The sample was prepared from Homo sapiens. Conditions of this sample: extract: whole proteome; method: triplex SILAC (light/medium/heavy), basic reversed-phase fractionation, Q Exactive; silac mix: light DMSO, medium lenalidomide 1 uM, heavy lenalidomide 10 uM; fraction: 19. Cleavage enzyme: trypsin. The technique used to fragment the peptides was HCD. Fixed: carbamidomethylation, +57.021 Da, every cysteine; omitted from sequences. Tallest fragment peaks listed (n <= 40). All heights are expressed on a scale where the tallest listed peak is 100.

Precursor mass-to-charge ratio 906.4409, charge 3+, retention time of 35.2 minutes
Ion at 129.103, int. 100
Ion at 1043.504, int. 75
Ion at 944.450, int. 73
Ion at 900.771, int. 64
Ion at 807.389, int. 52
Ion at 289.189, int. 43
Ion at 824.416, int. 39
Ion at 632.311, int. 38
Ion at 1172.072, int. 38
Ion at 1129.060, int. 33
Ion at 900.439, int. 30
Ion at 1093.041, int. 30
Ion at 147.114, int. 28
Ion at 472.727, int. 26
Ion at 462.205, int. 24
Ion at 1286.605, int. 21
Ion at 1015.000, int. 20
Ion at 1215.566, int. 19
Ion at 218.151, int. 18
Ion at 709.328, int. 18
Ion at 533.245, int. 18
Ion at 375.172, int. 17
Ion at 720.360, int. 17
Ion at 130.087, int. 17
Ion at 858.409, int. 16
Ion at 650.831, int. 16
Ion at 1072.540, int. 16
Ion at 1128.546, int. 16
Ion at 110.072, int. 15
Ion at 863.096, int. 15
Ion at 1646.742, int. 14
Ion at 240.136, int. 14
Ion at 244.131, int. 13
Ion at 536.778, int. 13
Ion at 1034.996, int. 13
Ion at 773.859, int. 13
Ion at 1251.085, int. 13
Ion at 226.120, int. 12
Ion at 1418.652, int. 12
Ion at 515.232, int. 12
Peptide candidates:
* MDKSAVGHEYVAEVEKHSSQTDAAK, probability 99%
Explained intensity: 83%
Measured neutral mass: 2716.301 Da
Order not fixed by the main ion series: M1-D2, H8-E13, V14-E15, S19-D22
What each peak is: 129.103 [y1-H2O]; 1043.504 [y19^2]; 944.450 [y9]; 900.771 [p-NH3^3]; 807.389 [y8]; 289.189 [y3]; 824.416 [y23^3]; 632.311 [b6]; 1172.072 [y22^2]; 900.439 [p-H2O^3]; 1093.041 [y20^2]; 147.114 [y1]; 472.727 [y9^2]; 462.205 [b4]; 1015.000 [y18^2]; 218.151 [y2]; 709.328 [b13^2]; 533.245 [b5]; 375.172 [b3]; 720.360 [y7]; 130.087 [y1-NH3]; 650.831 [y12^2]; 1072.540 [y10]; 1128.546 [y21^2]; 110.072 [H immonium]; 244.131 [y5-H2O^2]; 536.778 [y10^2]; 1034.996 [y19-NH3^2]; 515.232 [b5-H2O]